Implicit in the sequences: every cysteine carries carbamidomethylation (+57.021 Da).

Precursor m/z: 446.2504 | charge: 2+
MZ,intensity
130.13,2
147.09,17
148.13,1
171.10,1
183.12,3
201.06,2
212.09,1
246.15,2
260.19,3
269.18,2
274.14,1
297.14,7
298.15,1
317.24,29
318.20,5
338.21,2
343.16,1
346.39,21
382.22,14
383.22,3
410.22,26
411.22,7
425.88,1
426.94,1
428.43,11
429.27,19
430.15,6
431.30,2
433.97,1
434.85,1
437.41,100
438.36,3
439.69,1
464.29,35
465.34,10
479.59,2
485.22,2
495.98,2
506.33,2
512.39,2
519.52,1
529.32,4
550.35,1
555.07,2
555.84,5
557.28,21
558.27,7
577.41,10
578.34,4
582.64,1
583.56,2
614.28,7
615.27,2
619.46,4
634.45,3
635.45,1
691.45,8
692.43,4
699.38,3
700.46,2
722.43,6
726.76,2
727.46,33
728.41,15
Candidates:
  EAGGLFGIK (0.99)
Precursor error: +0.1 ppm
Cleavages seen: 8 of 8
From protein: PX domain-containing protein (CHLRE_10g462300v5, A0A2K3DBZ6)
Residues: 281-289
Species: Chlamydomonas reinhardtii
Precursor neutral mass: 890.486 Da
Marked peaks:
m/z 437.41: precursor-H2O++
m/z 464.29: y4
m/z 727.46: b8-H2O
m/z 317.24: y3
m/z 410.22: b5-H2O
m/z 346.39: y7++
m/z 557.28: b6-H2O
m/z 147.09: y1
m/z 728.41: b8-H2O iso1
m/z 382.22: y8++
m/z 577.41: y5
m/z 465.34: y4 iso1
m/z 691.45: y7
m/z 558.27: b6-H2O iso1
m/z 411.22: b5-H2O iso1
m/z 614.28: b7-H2O
m/z 297.14: b4-H2O
m/z 578.34: y5 iso1
m/z 692.43: y7 iso1
m/z 260.19: y2
m/z 183.12: b2-H2O
m/z 634.45: y6
m/z 615.27: b7-H2O iso1
m/z 201.06: b2
m/z 130.13: y1-NH3
m/z 635.45: y6 iso1

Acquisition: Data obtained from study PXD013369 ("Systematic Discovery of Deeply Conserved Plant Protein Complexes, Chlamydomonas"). The sample originates from Chlamydomonas reinhardtii. Conditions of this sample: run type: fraction series; strain: UTEX 2337 (cell wall-less); material: whole cells; extract: nuclear extract (CelLytic PN kit); method: size exclusion fractionation (BioSep-SEC-s4000), Orbitrap Fusion; fraction: 27. The protease used was trypsin. MS2 resolution: low (0.5 m/z tolerance).